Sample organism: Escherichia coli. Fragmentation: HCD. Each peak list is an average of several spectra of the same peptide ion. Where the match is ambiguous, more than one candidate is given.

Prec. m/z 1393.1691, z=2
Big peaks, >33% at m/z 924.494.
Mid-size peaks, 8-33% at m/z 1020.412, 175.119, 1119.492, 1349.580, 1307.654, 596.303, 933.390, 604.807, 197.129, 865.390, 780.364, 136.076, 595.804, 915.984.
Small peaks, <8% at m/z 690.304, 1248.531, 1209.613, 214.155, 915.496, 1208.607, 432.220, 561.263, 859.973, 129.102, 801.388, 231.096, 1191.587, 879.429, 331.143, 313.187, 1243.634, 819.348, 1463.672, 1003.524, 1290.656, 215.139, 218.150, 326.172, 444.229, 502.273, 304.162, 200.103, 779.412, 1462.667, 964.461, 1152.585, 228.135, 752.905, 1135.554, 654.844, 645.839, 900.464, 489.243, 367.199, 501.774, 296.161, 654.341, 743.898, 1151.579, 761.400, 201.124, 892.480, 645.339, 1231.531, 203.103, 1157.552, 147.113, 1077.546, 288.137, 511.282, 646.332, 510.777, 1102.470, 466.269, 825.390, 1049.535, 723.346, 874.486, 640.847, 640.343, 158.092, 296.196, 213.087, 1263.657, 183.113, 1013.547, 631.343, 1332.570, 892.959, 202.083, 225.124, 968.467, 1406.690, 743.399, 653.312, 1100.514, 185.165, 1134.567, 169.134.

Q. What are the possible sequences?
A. QLAAVAHSLEM[Oxidation]GVLTEVSNEEEQER (99%)

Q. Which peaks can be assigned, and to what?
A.
158.092,y1-NH3
175.119,y1
214.155,a2
225.124,b2-NH3
296.161,b3-NH3
304.162,y2
313.187,b3
367.199,b4-NH3
432.220,y3
466.269,b5-NH3
561.263,y4
690.304,y5
761.400,b8-NH3
819.348,y6
874.486,b9-NH3
933.390,y7
1003.524,b10-NH3
1102.470,y9-NH3
1119.492,y9
1248.531,y10
1349.580,y11
1462.667,y12
1463.672,y12 13C